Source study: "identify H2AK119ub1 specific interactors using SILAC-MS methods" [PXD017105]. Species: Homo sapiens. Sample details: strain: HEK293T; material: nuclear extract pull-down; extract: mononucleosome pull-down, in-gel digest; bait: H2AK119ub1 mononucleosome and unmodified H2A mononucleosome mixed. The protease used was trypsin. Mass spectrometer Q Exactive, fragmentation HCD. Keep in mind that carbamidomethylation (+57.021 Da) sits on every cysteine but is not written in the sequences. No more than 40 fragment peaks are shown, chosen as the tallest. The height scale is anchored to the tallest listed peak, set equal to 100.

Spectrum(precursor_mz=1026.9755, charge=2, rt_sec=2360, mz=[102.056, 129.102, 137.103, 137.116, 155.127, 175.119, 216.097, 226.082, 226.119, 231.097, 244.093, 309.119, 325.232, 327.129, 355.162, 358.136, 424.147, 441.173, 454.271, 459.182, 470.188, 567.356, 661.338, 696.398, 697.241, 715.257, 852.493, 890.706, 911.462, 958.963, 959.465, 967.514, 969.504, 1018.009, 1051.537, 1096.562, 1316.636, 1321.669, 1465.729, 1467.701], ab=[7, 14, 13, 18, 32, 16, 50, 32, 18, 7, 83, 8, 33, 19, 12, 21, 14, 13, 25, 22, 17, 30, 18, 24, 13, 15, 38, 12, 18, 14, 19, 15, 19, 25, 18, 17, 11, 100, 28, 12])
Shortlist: {"NENTEGSPQEDGVELEGLK[+8.0142]": 0.99}
Mods: a heavy SILAC label on K19 | Monoisotopic mass: 2051.9375 Da | Cleavages seen: 13 of 18 | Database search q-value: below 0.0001 | Observed mass: 2051.936 Da | Residues whose order the peaks leave open: N1-E2, G6-S7, P8-Q9, G12-V13, G17-L18
Peak labels: 102.056 is Imm-E, 137.116 is y1-H2O, 155.127 is y1, 216.097 is a2, 226.082 is b2-H2O, 226.119 is int(PQ), 231.097 is int(TE), 244.093 is b2, 325.232 is y3, 355.162 is int(PQE), 358.136 is b3, 441.173 is b4-H2O, 454.271 is y4, 459.182 is b4, 470.188 is int(PQED), 567.356 is y5, 661.338 is y12++, 696.398 is y6, 715.257 is b7-NH3, 852.493 is y8, 967.514 is y9, 1096.562 is y10, 1321.669 is y12, 1465.729 is y14